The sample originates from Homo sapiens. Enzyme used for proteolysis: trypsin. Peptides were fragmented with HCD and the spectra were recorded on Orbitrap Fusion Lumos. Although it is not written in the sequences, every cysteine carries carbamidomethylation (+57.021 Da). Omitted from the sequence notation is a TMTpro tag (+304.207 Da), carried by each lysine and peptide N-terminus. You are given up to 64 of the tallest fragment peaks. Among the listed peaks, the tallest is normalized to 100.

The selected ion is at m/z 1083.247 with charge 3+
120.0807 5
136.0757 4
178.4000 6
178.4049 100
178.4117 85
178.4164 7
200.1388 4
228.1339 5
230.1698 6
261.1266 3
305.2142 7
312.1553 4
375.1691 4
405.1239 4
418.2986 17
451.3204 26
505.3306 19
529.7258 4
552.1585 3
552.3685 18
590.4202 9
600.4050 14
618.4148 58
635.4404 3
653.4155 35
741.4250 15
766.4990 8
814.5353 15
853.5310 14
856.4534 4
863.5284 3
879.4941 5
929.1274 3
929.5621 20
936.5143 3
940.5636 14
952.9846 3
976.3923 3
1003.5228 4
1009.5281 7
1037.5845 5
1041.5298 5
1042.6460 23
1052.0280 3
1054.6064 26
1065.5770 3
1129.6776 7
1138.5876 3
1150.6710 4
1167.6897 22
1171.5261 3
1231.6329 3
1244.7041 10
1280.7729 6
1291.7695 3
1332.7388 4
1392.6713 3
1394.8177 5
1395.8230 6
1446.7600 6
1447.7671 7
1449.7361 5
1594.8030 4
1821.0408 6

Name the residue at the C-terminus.
Lysine [K].

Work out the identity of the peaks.
mz,ion
451.3204,y1 +K
552.3685,y2 +T
653.4155,y3 +T
766.4990,y4 +I
853.5310,y5 +S
940.5636,y6 +S
1054.6064,y7 +N
1167.6897,y8 +I
1280.7729,y9 +I
1394.8177,y10 +N
418.2986,b1 +I
505.3306,b2 +S
618.4148,b3 +I
814.5353,b5 +PV
929.5621,b6 +D
1042.6460,b7 +I
1129.6776,b8 +S
1244.7041,b9 +D
1446.7600,b11 +SD
1037.5845,y7-NH3
1150.6710,y8-NH3
600.4050,b3-H2O
590.4202,a3
200.1388,internal-LN-CO
228.1339,internal-LN
261.1266,internal-M[+15.9949]L
312.1553,internal-PVD
375.1691,internal-M[+15.9949]LN
405.1239,internal-SDSD
305.2142,intact tag
1395.8230,y10 13C
1447.7671,b11 13C

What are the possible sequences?
ISIPVDISDSDM[+15.9949]M[+15.9949]LNIINSSITTK, very strong, 99%

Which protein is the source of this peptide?
T-complex protein 1 subunit gamma (CCT3, P49368), residues 140 to 163.

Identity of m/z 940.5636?
m/z 940.5636 = y6; the last 6 residues (SSITTK), charge 1+.

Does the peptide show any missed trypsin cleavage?
None present.

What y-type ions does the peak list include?
y1, y2, y3, y4, y5, y6, y7, y8, y9 and y10.